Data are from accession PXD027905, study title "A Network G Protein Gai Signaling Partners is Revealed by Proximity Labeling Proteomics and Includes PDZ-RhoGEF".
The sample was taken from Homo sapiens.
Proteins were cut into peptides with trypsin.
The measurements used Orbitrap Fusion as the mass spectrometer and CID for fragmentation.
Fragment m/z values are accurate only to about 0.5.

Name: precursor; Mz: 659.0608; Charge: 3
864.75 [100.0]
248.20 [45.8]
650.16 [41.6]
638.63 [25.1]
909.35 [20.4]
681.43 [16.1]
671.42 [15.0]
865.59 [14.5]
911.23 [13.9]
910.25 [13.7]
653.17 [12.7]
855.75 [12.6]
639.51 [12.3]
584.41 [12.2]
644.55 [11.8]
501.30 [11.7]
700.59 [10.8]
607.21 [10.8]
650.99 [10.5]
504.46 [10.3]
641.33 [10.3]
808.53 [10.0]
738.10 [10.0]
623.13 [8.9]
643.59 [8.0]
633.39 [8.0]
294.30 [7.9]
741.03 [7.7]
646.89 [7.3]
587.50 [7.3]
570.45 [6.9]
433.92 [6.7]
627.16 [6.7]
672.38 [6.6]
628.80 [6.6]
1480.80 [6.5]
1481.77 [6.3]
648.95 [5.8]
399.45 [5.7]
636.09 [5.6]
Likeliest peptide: (tmt)-K(tmt)LPPLC(cam)HGLPTQR - 0.99
Modifications: a TMT 6/10/11-plex tag on the N-terminus, a TMT 6/10/11-plex tag on K1 and carbamidomethylation on C6; Elemental formula: C83[13C]8H153N23[15N]2O21S; Calculated monoisotopic mass: 1974.1603 Da; Explained intensity: 26%; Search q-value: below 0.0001; Source protein: Thioredoxin-related transmembrane protein 2 (TMX2, Q9Y320); Taxon: Homo sapiens; Measured neutral mass: 1974.161 Da; Residues whose order the peaks leave open: P4-L5, P10-R13
Marked peaks:
ion	m/z
b1^2+	294.30
b3^2+	399.45
y4	501.30
b5^2+	504.46
b6^2+	584.41
b1	587.50
y11^2+	638.63
y6	671.42
y6 iso1	672.38
b8^2+	681.43
b2	700.59
b9^2+	738.10
y7	808.53